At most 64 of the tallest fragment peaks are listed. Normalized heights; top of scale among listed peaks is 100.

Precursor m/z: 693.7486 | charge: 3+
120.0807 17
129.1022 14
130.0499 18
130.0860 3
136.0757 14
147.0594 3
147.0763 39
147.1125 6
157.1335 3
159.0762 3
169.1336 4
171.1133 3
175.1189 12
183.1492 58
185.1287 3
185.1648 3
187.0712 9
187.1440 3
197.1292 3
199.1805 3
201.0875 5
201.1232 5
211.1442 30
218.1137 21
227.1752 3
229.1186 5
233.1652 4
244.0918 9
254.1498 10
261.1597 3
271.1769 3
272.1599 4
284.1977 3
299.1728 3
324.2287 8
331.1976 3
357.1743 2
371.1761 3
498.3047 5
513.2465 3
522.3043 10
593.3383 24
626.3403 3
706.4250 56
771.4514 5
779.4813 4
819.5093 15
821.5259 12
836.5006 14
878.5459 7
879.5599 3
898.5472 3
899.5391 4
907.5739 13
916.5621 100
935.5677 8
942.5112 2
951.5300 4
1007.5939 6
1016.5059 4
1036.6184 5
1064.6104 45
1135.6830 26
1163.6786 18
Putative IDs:
1. IDLRPILGEGVPILASFLR (0.99)
PTMs: none; Molecular formula: C97H163N25O25; Precursor error: -0.6 ppm; Intensity explained: 73%; Protein match: Cullin associated and neddylation dissociated 1 (CAND1, F1NHL2); Measured neutral mass: 2078.224 Da
Fragment assignments: 120.0807 is immonium F, 157.1335 is LA-CO internal, 159.0762 is AS internal, 169.1336 is VP-CO internal, 171.1133 is LG internal, 175.1189 is y_1, 183.1492 is PI-CO internal, 185.1287 is LA internal, 187.0712 is GE internal, 197.1292 is VP internal, 199.1805 is IL-CO internal, 201.1232 is a_2, 211.1442 is PI internal, 227.1752 is IL internal, 229.1186 is b_2, 233.1652 is FL-CO internal, 244.0918 is GEG internal, 254.1498 is GVP internal, 261.1597 is FL internal, 271.1769 is y_2-NH3, 272.1599 is LAS internal, 284.1977 is ILG internal, 324.2287 is PIL internal, 357.1743 is LGEG internal, 498.3047 is b_4, 522.3043 is y_4, 593.3383 is y_5, 706.4250 is y_6, 819.5093 is y_7, 821.5259 is b_7, 878.5459 is b_8, 898.5472 is y_8-H2O, 899.5391 is y_8-NH3, 916.5621 is y_8, 1007.5939 is b_9, 1036.6184 is a_10, 1064.6104 is b_10, 1135.6830 is a_11, 1163.6786 is b_11

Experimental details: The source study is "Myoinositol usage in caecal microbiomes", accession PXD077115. The sample analysed here came from Gallus gallus. The study asks how gut bacteria of laying hens use myo-inositol, using anaerobic enrichment cultures from ileal and caecal digesta of three hens grown in minimal medium without myo-inositol, with unlabelled myo-inositol or with 13C-labelled myo-inositol. Cultures were sampled over a 36 h time course for metaproteomics with protein stable-isotope probing and 13C-NMR metabolomics. Experimental condition: material: enrichment culture cell pellet from caecal digesta; treatment: 13C-labelled myo-inositol, 1 mM; dose: 1 mM; time: 8 hour incubation; medium: anaerobic minimal medium, 39 °C. Enzyme used for proteolysis: trypsin. Precursors were fragmented using HCD; instrument: Q Exactive HF.